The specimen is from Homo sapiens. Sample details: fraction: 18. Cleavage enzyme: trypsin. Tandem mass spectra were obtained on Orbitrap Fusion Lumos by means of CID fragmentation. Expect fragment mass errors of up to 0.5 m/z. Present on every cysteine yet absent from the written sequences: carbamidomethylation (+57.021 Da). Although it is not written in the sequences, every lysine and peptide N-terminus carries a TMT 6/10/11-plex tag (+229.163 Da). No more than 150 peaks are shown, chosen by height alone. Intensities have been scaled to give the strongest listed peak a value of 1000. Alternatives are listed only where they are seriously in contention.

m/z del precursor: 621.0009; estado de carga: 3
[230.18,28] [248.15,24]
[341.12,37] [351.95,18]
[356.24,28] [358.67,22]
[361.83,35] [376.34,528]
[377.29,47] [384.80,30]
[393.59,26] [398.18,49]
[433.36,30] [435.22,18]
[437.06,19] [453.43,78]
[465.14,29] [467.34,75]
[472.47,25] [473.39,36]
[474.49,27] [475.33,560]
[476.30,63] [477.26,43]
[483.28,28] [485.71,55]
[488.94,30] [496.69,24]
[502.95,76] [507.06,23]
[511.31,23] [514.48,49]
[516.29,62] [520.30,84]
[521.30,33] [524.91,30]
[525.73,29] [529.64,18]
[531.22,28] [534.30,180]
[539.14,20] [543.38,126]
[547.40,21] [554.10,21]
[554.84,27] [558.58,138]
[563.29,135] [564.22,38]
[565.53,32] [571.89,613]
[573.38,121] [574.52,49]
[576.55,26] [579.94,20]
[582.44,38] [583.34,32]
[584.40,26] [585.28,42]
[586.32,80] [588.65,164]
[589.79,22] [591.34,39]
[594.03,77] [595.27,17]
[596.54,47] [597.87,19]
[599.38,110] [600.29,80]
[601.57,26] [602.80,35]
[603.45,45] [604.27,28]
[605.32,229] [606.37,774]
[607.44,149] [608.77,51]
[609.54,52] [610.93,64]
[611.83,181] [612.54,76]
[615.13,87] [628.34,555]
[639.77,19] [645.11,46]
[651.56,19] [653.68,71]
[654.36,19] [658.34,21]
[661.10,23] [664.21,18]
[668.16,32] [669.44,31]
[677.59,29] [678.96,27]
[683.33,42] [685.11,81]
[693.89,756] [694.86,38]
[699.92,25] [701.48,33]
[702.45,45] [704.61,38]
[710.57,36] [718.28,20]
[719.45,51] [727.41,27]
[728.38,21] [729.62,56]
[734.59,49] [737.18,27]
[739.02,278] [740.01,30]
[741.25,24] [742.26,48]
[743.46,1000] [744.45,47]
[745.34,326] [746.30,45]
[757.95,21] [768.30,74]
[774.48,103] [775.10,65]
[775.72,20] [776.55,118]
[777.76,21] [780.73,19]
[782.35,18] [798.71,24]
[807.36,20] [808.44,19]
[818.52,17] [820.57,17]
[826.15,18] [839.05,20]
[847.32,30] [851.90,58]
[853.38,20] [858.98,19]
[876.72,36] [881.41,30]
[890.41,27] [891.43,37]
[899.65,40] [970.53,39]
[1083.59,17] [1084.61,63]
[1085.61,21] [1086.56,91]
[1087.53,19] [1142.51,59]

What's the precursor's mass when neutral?
The calculation (m/z − 1.00728) × 3 returns 1859.981 Da.

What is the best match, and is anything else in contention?
ASQDNPQDGIMVK, secure

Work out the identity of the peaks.
y1+ (376.34), y2+ (475.33), y3+ (606.37), y4+ (719.45), y5+ (776.55), y6+ (891.43), y8++ (558.58), b3+ (516.29), b5+ (745.34), b7+ (970.53), b8++ (543.38), b9+ (1142.51), b9++ (571.89), b10++ (628.34), b11++ (693.89), b12++ (743.46), b8-H2O++ (534.30), b11-H2O++ (685.11), parent-H2O+++ (615.13), y1+ M+1 (377.29), y2+ M+1 (476.30), y3+ M+1 (607.44), b5+ M+1 (746.30)

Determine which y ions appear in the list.
y1, y2, y3, y4, y5, y6 and y8.

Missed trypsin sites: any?
None were missed.

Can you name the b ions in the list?
b3, b5, b7, b8, b9, b10, b11 and b12.